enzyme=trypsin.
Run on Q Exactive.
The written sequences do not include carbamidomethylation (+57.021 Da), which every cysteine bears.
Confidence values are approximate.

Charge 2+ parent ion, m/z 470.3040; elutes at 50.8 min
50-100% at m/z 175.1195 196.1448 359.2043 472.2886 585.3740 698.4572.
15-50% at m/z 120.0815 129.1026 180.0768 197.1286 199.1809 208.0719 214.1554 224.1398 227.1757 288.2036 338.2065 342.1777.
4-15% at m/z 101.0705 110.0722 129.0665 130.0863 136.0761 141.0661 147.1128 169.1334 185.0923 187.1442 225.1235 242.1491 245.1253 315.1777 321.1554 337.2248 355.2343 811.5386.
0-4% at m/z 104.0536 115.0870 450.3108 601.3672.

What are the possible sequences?
1. QLLLIPSR | confident

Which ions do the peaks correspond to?
175.12 (y1) | 359.20 (y3) | 472.29 (y4) | 585.37 (y5) | 698.46 (y6) | 811.54 (y7) | 242.15 (b2) | 355.23 (b3) | 245.13 (y2-NH3) | 342.18 (y3-NH3) | 224.14 (b2-H2O) | 225.12 (b2-NH3) | 337.22 (b3-H2O) | 338.21 (b3-NH3) | 450.31 (b4-H2O) | 101.07 (a1) | 214.16 (a2) | 185.09 (int(PS)) | 199.18 (int(LL-CO)) | 227.18 (int(LL))

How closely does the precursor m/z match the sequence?
m/z calculated: 470.3029. Resulting error: +2.3 ppm.

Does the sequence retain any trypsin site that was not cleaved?
Missed sites: 0.

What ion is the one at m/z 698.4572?
m/z 698.4572: y6, the last 6 residues (LLIPSR), charge 1+.